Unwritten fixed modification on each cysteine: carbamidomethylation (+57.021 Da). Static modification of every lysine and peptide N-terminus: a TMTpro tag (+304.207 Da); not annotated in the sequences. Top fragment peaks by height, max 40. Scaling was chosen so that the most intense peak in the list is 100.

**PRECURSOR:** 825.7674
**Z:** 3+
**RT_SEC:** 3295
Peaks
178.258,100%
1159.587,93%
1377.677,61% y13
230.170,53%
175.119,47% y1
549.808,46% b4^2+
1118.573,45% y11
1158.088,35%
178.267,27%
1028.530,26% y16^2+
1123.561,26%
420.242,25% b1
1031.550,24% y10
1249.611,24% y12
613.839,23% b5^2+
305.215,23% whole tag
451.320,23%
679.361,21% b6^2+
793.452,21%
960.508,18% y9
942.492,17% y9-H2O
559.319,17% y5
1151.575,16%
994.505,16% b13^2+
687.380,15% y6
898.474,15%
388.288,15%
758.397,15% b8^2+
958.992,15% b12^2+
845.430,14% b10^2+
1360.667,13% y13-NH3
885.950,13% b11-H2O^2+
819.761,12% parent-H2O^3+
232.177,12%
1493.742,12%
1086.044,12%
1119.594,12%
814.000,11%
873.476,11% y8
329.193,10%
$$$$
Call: DMKDQMSASSVQALAER
Match confidence: almost certain, 99%
Modified residues: only the fixed ones; Chemical formula: C90[13C]14H177N25[15N]4O35S2; Calculated mass: 2474.2754 Da; Explained intensity: 52%; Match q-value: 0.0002; Protein: Syntaxin-6 (Stx6, Q9JKK1); Protein positions: 101-117; Taxon: Mus musculus; Observed mass: 2474.280 Da; Order not fixed by the main ion series: M2-D4, L14-E16

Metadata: The sample was prepared from Mus musculus. Sample details: material: heart. Digestion of the proteins employed trypsin. The fragmentation method was HCD, and the measurements were made on Orbitrap Fusion Lumos.